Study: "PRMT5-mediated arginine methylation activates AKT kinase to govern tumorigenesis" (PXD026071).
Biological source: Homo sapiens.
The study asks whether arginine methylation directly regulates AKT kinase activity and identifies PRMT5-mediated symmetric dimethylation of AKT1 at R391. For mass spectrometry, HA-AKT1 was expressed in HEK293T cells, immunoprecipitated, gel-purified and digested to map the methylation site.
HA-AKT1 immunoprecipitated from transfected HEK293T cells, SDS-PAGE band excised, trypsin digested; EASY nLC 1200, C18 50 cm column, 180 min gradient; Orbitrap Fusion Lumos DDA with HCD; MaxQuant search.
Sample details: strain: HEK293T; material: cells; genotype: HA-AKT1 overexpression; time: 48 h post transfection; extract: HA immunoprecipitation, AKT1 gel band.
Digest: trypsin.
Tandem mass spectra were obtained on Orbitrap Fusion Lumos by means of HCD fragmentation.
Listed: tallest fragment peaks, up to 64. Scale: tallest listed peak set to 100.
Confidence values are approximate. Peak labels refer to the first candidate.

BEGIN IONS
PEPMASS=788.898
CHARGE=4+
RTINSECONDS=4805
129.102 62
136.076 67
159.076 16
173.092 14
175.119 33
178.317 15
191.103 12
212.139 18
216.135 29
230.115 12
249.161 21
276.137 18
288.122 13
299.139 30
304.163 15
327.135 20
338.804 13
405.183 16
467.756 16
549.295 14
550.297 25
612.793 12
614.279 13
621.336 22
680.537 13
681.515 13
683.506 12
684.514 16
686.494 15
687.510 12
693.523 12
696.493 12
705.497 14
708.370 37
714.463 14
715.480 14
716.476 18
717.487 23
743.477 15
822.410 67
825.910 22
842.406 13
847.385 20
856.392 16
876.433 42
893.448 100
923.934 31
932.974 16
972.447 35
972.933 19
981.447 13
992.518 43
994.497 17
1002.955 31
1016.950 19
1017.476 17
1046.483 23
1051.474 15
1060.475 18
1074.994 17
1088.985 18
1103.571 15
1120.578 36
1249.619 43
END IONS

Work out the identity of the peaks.
175.119 y1+ +R, 304.163 y2+ +E, 550.297 y4+ +FV, 621.336 y5+ +A, 708.370 y6+ +S, 822.410 y7+ +N, 893.448 y8+ +A, 992.518 y9+ +V, 1120.578 y10+ +Q, 1249.619 y11+ +E, 825.910 y15++, 876.433 y16++ +T, 932.974 y17++ +I, 276.137 b2+ +M(ox)K, 405.183 b3+ +E, 212.139 b2-CH4SO+, 159.076 int TG, 216.135 int KS, 230.115 int TQ, 299.139 int YY-CO, 327.135 int YY, 136.076 Imm-Y

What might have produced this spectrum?
M(ox)KETQKSIYYITGESKEQVANSAFVER, probability 99%

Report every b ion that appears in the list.
b2 and b3.

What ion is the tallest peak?
The peak at m/z 893.448 belongs to y8+, i.e. the last 8 residues (ANSAFVER), charge 1+.